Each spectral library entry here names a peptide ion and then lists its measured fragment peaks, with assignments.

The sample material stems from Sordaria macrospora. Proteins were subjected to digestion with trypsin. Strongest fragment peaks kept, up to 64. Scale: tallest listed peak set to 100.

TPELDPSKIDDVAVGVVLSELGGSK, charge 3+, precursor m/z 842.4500
199.108 <8> [b2]
227.102 <4> [int PE]
256.167 <5> [int VGV]
291.165 <4> [y3]
328.150 <12> [b3]
330.128 <2> [int DDV]
340.188 <3> [int PEL]
348.188 <12> [y4]
401.167 <4> [int DDVA]
413.241 <3> [a4]
441.235 <8> [b4]
455.213 <9> [int PELD]
461.272 <14> [y5]
541.296 <3> [int PSKID]
548.777 <5> [b10 2+]
556.262 <35> [b5]
572.301 <2> [y6-H2O]
583.291 <2>
590.314 <10> [y6]
606.292 <8> [b11 2+]
641.823 <11>
659.339 <2> [y7-H2O]
677.347 <51> [y7]
682.344 <4> [b13-H2O 2+]
691.343 <12> [b13 2+]
719.851 <6>
740.343 <4> [b7]
741.362 <3>
755.390 <14>
757.368 <2>
769.386 <12> [b15 2+]
772.420 <2> [y8-H2O]
790.431 <51> [y8]
798.430 <2>
818.921 <4> [b16 2+]
826.429 <12>
852.420 <2>
868.444 <5> [b8]
870.418 <2>
871.481 <2> [y9-H2O]
889.499 <63> [y9]
925.478 <4>
941.452 <4>
981.510 <5>
985.551 <2> [y20 2+]
988.568 <23> [y10]
1027.578 <4> [y11-H2O]
1038.542 <2>
1040.511 <2>
1045.585 <100> [y11]
1096.542 <7> [b10]
1144.658 <27> [y12]
1211.576 <8> [b11]
1215.689 <19> [y13]
1264.630 <4>
1268.573 <2>
1310.651 <26> [b12]
1363.665 <2> [b13-H2O]
1381.686 <22> [b13]
1452.764 <4> [a14]
1480.751 <3> [b14]
1519.761 <7> [b15-H2O]
1537.773 <3> [b15]
1544.811 <2> [y16]
Estimated confidence: near certain

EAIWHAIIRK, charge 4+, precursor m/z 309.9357
86.096 <100> [immonium L/I]
102.055 <3> [a1]
110.060 <3>
110.071 <16> [immonium H]
120.081 <2>
126.445 <1>
126.462 <2>
126.472 <1>
129.102 <9> [y1-H2O]
130.065 <5>
130.086 <6> [y1-NH3]
132.081 <7>
136.075 <16>
138.065 <1>
141.102 <6>
147.113 <9> [y1]
155.081 <35>
157.134 <22>
159.092 <27> [immonium W]
166.061 <2>
170.060 <12>
173.092 <1> [a2]
175.118 <2>
181.108 <2> [int HA-CO]
183.076 <10> [b2-H2O]
195.090 <1>
198.169 <5>
209.104 <9> [int HA]
224.118 <6>
272.174 <2>
279.123 <1>
286.186 <1> [y2-NH3]
288.201 <3>
294.182 <7>
296.151 <2> [int WH-CO]
302.849 <2>
303.213 <4> [y2]
304.176 <1>
305.194 <7>
307.118 <9>
324.144 <22> [int WH]
357.212 <3>
380.720 <2>
395.182 <5> [int WHA]
398.231 <1>
399.274 <1> [y3-NH3]
401.286 <5>
416.299 <14> [y3]
437.228 <4> [int IWH]
453.770 <8> [y7-NH3 2+]
457.246 <1>
472.324 <14>
491.242 <2>
529.383 <14> [y4]
583.390 <4> [y5-NH3]
600.419 <48> [y5]
609.379 <4>
737.483 <36> [y6]
778.436 <9>
923.553 <18> [y7]
Estimated confidence: near certain

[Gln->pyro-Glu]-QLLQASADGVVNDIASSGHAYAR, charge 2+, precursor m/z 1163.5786
163.056 <8>
168.065 <7>
175.119 <13> [y1]
200.102 <6> [int QA]
204.087 <21>
242.150 <33> [int LQ]
243.026 <6>
246.155 <9> [y2]
269.124 <7>
310.212 <6> [a3]
338.207 <31> [b3]
355.231 <10> [int LLQ]
409.217 <18> [y3]
428.286 <10>
438.269 <10> [a4]
466.265 <73> [b4]
480.254 <22> [y4]
530.222 <3>
537.303 <94> [b5]
586.280 <3>
606.322 <20> [b6-H2O]
617.315 <12> [y5]
624.334 <16> [b6]
674.334 <18> [y6]
677.368 <21> [b7-H2O]
678.363 <4>
759.372 <3>
761.370 <18> [y7]
762.363 <9>
848.407 <33> [y8]
849.398 <25> [b9-H2O]
867.417 <19> [b9]
919.436 <72> [y9]
966.481 <16> [b10]
986.953 <3>
995.453 <4>
1032.523 <40> [y10]
1066.068 <3>
1147.554 <34> [y11]
1155.567 <3>
1244.566 <4> [y12-NH3]
1261.588 <81> [y12]
1343.626 <4> [y13-NH3]
1360.659 <100> [y13]
1459.705 <3> [y14]
1460.719 <8> [b15-H2O]
1516.761 <22> [y15]
1517.750 <59>
1518.723 <5>
1614.748 <5> [y16-NH3]
1615.725 <5>
1631.774 <46> [y16]
1633.744 <5>
1669.798 <3>
1702.810 <6> [y17]
1703.824 <28>
1772.807 <4> [y18-NH3]
1789.795 <12>
1790.842 <35>
1791.818 <4>
1846.889 <5> [b19]
1860.873 <19> [y19]
2080.971 <4> [b21]
2151.976 <3>
Estimated confidence: near certain

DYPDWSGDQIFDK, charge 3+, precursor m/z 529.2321
120.081 <9> [immonium F]
129.055 <2>
129.102 <10> [y1-H2O]
130.065 <23>
130.086 <7> [y1-NH3]
135.068 <2>
136.076 <21> [immonium Y]
145.061 <3> [int SG]
147.113 <13> [y1]
159.092 <16> [immonium W]
167.081 <1>
173.057 <3> [int GD]
185.092 <10> [int PD-CO]
188.071 <3>
196.405 <2>
197.129 <3>
206.080 <6>
213.087 <27> [int PD]
226.119 <1>
233.092 <5>
244.093 <4> [int DQ]
244.130 <3> [y2-H2O]
251.102 <100> [a2]
260.088 <3> [int SGD]
262.139 <21> [y2]
263.103 <2> [int FD]
274.120 <3> [int WS]
279.096 <8> [b2]
288.203 <4>
291.114 <3>
301.114 <6> [int GDQ]
302.113 <1> [int DW]
339.129 <4>
357.139 <2>
371.171 <3>
381.156 <6>
388.146 <3> [int SGDQ]
399.166 <9> [int PDW]
401.148 <1>
409.208 <38> [y3]
429.145 <1>
446.167 <2> [int DWSG]
458.204 <1>
468.189 <3>
473.238 <1>
486.201 <3> [int PDWS]
501.230 <1>
517.272 <3>
522.292 <16> [y4]
617.214 <1>
630.354 <3>
632.342 <2> [y5-H2O]
633.324 <13> [y5-NH3]
640.238 <1>
650.351 <7> [y5]
658.246 <7> [int PDWSGD]
675.271 <3>
765.380 <6> [y6]
786.295 <4>
822.399 <20> [y7]
909.428 <17> [y8]
1077.497 <2> [y9-H2O]
1095.510 <12> [y9]
1210.534 <9> [y10]
Estimated confidence: near certain

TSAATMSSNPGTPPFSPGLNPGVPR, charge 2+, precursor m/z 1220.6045
175.119 <2> [y1]
272.172 <16> [y2]
313.153 <1> [b4-H2O]
331.161 <1> [b4]
396.189 <2>
414.198 <3> [b5-H2O]
432.212 <1> [b5]
444.195 <1>
525.314 <18> [y5]
527.225 <3>
544.349 <1>
545.239 <5> [b6-H2O]
563.255 <2> [b6]
614.259 <3>
632.272 <3> [b7-H2O]
639.359 <5> [y6]
650.282 <1> [b7]
668.367 <2>
701.294 <4>
729.426 <3>
795.430 <1> [y16 2+]
795.924 <3>
798.310 <2>
810.414 <4>
815.325 <4>
833.344 <5> [b9-H2O]
851.355 <4> [b9]
871.990 <1>
906.517 <25> [y9]
987.422 <1> [b11-H2O]
988.416 <2> [b11-NH3]
993.549 <10> [y10]
1041.424 <4>
1053.444 <2>
1063.556 <2>
1065.546 <2>
1070.454 <3>
1088.471 <5> [b12-H2O]
1090.054 <4>
1090.507 <1>
1106.473 <5> [b12]
1140.619 <1> [y11]
1212.592 <3>
1237.668 <6> [y12]
1251.570 <2>
1316.708 <3> [y13-H2O]
1318.704 <3>
1334.726 <100> [y13]
1400.793 <2>
1435.750 <2> [y14]
1436.772 <4>
1492.816 <2> [y15]
1493.789 <4>
1512.676 <1>
1572.831 <3> [y16-NH3]
1589.843 <38> [y16]
1591.830 <4>
1684.786 <2>
1703.917 <2>
1704.890 <6>
1712.790 <3>
1790.912 <3> [y18]
1877.938 <7> [y19]
2008.972 <2> [y20]
Estimated confidence: near certain

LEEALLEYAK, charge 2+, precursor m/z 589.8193
84.045 <2> [immonium E-H2O]
84.081 <5> [immonium K-NH3]
86.097 <100> [immonium L/I]
102.055 <10> [immonium E]
110.072 <3>
120.081 <3>
126.493 <1>
129.103 <9> [y1-H2O]
130.086 <4> [y1-NH3]
136.076 <5> [immonium Y]
147.113 <11> [y1]
159.091 <2>
173.092 <2> [int EA-CO]
185.128 <4> [int AL]
196.580 <5>
197.128 <4>
199.107 <3>
199.180 <2> [int LL-CO]
200.139 <1> [y2-H2O]
201.087 <6> [int EA]
215.138 <94> [a2]
218.150 <9> [y2]
227.104 <6>
227.175 <5> [int LL]
243.133 <71> [b2]
244.165 <5>
259.092 <3> [int EE]
296.160 <2> [int EAL-H2O]
298.214 <1> [int ALL]
301.786 <2>
312.120 <3> [int EEA-H2O]
314.172 <6> [int EAL]
330.129 <6> [int EEA]
356.217 <3> [int LLE]
364.148 <1> [int EYA]
372.175 <12> [b3]
381.211 <28> [y3]
397.209 <1>
399.258 <2>
406.196 <5> [int LEY]
409.243 <3>
425.201 <4> [b4-H2O]
427.255 <6> [int EALL]
443.214 <9> [b4]
477.234 <2> [int LEYA]
492.241 <5> [y4-H2O]
510.254 <23> [y4]
511.278 <2>
528.297 <2>
538.283 <5> [b5-H2O]
548.264 <2>
556.295 <5> [b5]
606.273 <2>
623.340 <33> [y5]
719.357 <4>
736.422 <28> [y6]
807.462 <32> [y7]
918.485 <9> [y8-H2O]
936.503 <55> [y8]
952.435 <2>
1047.520 <4>
1065.553 <16> [y9]
1144.626 <1>
1202.298 <1>
Estimated confidence: near certain